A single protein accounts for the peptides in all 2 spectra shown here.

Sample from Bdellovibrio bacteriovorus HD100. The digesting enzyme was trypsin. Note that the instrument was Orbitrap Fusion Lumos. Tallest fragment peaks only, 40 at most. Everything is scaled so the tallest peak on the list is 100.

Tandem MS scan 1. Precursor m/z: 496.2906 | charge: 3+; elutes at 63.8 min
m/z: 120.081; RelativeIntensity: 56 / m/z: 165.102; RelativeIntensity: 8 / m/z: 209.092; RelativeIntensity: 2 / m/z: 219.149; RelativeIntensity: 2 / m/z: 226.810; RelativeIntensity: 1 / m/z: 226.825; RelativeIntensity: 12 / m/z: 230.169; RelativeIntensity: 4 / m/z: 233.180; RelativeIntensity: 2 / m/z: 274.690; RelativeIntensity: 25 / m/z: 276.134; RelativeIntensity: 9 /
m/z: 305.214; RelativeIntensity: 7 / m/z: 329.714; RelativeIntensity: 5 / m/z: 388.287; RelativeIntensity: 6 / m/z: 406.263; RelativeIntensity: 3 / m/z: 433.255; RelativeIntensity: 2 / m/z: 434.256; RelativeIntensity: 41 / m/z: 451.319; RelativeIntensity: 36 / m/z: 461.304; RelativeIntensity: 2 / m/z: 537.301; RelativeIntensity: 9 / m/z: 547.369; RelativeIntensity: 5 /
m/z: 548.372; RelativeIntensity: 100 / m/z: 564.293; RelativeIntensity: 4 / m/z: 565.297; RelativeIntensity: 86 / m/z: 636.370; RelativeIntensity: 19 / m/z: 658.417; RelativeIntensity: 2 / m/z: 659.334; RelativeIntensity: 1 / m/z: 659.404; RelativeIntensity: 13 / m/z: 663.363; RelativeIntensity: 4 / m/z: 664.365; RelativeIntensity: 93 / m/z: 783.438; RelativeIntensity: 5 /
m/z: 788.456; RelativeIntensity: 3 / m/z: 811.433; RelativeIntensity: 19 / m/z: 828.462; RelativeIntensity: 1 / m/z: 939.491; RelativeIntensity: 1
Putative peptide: (+304.21)-EMVFQPK(+304.21)
Confidence: 99%
Fragment assignments:
  120.081 Imm-F
  274.690 y(2)++
  276.134 int FQ
  305.214 tag ion
  406.263 a(1)
  434.256 b(1)
  451.319 y(1)
  537.301 a(2)
  548.372 y(2)
  565.297 b(2)
  636.370 a(3)
  658.417 y(3)-H2O
  659.404 y(3)-NH3
  664.365 b(3)
  783.438 a(4)
  811.433 b(4)
  939.491 b(5)

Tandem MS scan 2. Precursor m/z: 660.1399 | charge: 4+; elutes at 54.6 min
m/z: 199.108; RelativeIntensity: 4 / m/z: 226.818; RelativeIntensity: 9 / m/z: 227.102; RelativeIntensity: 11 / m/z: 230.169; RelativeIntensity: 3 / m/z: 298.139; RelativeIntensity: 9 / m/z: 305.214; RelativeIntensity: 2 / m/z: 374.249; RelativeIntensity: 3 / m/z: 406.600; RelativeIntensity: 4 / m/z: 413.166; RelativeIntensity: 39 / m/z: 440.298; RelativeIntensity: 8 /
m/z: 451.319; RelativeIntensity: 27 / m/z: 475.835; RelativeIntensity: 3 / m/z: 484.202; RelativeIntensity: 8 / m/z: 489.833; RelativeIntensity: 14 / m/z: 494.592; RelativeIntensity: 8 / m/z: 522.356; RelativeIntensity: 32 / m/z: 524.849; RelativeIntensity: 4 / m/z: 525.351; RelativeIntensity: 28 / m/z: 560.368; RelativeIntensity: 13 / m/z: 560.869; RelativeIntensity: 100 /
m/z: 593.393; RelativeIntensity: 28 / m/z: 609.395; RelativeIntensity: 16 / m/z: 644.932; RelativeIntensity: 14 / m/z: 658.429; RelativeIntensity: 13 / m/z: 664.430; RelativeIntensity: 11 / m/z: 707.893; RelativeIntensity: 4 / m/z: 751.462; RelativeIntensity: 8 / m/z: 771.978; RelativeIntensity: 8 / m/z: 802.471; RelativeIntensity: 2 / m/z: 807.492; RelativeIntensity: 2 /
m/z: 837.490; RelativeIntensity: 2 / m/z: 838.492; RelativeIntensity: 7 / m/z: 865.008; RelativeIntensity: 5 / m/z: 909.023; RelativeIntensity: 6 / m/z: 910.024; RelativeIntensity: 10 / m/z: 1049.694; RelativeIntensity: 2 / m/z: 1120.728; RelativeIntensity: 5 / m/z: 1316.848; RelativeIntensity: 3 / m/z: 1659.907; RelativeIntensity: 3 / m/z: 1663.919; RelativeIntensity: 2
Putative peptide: (+304.21)-K(+304.21)AAVAAPVPEADASSAAAK(+304.21)
Confidence: 99%
Fragment assignments:
  199.108 int PE-CO
  227.102 int PE
  298.139 int PEA
  305.214 tag ion
  413.166 int PEAD
  440.298 b(3)++
  451.319 y(1)
  484.202 int PEADA
  489.833 b(4)++
  522.356 y(2)
  525.351 b(5)++
  560.869 b(6)++
  593.393 y(3)
  609.395 b(7)++
  664.430 y(4)
  751.462 y(5)
  771.978 b(10)++
  807.492 b(11)++
  838.492 y(6)
  865.008 b(12)++
  1049.694 b(5)
  1120.728 b(6)
  1316.848 b(8)

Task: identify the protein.
Translation initiation factor IF-2 (infB, Q6MMS6).

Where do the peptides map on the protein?
KAAVAAPVPEADASSAAAK (74-92), EMVFQPK (358-364).

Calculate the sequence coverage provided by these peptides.
In residues: 26 of 975, or 3%.